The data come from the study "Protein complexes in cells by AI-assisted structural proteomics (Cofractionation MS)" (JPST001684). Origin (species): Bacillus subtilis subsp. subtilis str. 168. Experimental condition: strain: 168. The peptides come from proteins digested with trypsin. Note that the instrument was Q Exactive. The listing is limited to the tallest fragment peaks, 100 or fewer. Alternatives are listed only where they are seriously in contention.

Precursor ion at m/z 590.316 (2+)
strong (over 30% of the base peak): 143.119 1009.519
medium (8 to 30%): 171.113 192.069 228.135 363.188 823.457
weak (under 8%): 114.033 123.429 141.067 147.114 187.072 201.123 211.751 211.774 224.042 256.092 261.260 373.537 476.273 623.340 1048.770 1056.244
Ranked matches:
* GIGESLFISEK	firm, 99%
Modifications: none
Formula: C53H86N12O18
Calculated monoisotopic mass: 1178.6183 Da
Intensity explained: 81%
Cleavages seen: 7 of 10
Source protein: Transcriptional regulatory protein DegU (degU, P13800)
Residues: 185-195
Species: Bacillus subtilis
Neutral mass: 1178.617 Da
Annotated peaks: 143.119 is a2, 1009.519 is y9, 171.113 is b2, 823.457 is y7, 363.188 is y3, 228.135 is b3, 201.123 is internal-SL, 623.340 is y5, 187.072 is internal-GE, 476.273 is y4, 147.114 is y1